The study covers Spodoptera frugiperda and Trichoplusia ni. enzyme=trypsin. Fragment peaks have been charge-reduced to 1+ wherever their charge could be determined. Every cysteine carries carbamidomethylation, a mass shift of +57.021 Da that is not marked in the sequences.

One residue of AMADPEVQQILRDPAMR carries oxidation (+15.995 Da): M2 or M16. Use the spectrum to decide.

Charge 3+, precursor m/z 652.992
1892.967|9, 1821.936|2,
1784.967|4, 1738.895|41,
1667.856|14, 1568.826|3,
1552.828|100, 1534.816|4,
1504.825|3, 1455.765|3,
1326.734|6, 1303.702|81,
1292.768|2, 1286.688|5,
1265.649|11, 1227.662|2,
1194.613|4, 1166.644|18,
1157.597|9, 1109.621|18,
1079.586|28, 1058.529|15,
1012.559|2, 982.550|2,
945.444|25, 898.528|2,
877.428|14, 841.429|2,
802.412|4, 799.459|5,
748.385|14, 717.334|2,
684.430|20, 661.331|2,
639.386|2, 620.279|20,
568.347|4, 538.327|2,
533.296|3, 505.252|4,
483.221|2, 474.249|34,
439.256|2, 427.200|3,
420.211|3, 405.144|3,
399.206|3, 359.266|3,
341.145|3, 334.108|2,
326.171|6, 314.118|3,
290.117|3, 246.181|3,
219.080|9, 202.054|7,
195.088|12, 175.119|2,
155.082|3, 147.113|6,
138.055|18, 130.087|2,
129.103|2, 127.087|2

Localization to M2 is in line with y4 at 474.249, y13 at 1552.828 and y15 at 1738.895; localization to M16 is not. With the modification at M2, the peptide reads AM(+15.99)ADPEVQQILRDPAMR.

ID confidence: 0.99
Matched peaks: 155.082 = b2-CH4SO | 175.119 = y1 | 219.080 = b2 | 290.117 = b3 | 326.171 = internal-PEV | 334.108 = internal-M(+15.99)AD | 341.145 = b4-CH4SO | 405.144 = b4 | 474.249 = y4 | 841.429 = y7-NH3 | 1227.662 = y10 | 1326.734 = y11 | 1455.765 = y12 | 1534.816 = y13-H2O | 1552.828 = y13 | 1667.856 = y14 | 1738.895 = y15 | 1821.936 = y16-CH4SO